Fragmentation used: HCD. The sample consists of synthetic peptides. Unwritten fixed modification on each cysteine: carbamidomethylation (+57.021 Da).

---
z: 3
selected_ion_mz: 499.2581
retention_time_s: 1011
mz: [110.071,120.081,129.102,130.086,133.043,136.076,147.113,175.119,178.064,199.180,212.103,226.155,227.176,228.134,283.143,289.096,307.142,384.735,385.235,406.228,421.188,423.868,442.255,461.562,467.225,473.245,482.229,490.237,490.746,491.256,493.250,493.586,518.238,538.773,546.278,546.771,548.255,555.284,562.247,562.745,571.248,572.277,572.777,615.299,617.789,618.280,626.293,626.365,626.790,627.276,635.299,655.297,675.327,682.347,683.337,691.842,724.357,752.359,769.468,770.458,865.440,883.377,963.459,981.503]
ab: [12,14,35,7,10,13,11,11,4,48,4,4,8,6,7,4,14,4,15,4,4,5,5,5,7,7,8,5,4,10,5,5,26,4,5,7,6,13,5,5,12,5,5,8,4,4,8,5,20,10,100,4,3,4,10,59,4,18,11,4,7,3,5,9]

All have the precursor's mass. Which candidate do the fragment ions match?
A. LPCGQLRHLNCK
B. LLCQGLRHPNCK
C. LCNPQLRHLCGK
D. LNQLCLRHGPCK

Best fit: B
The b and y ion matches total 5 for A, 12 for B, 4 for C and 5 for D.

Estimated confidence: confident
Fragment ions: 110.071 is H immonium; 129.102 is y1-H2O; 130.086 is y1-NH3; 133.043 is C(cam) immonium; 147.113 is y1; 199.180 is a2; 212.103 is internal-PN; 227.176 is b2; 289.096 is internal-CQ; 307.142 is y2; 421.188 is y3; 423.868 is y10 3+; 461.562 is y11 3+; 491.256 is y8 2+; 493.250 is precursor-H2O 3+; 493.586 is precursor-NH3 3+; 518.238 is y4; 546.771 is y9-NH3 2+; 555.284 is y9 2+; 626.790 is y10-NH3 2+; 635.299 is y10 2+; 655.297 is y5; 675.327 is b11 2+; 691.842 is y11 2+; 981.503 is y8